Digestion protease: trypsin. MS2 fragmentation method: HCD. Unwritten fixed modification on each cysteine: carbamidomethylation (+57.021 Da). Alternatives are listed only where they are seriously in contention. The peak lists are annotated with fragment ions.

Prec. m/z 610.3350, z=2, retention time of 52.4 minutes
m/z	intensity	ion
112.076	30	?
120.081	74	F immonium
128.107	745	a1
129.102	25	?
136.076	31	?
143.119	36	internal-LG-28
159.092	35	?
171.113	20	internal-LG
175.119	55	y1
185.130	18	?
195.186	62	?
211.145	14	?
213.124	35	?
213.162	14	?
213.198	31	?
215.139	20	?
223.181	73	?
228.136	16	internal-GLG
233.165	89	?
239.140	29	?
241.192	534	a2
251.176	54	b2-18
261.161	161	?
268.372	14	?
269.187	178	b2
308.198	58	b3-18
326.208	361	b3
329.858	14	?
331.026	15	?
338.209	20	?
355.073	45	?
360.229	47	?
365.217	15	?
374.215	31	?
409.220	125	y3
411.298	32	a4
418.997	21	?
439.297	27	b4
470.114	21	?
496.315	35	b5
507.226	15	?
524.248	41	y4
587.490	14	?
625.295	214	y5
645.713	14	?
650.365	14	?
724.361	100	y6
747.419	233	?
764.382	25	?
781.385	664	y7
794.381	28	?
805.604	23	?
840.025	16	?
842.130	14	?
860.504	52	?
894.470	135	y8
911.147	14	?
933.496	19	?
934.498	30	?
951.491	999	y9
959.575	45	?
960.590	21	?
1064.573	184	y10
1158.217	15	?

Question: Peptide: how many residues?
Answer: Length: 11 residues.

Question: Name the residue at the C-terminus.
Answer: R = arginine.

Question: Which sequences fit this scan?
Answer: (ac)-LLGLGVTDFSR
Estimated probability: 99%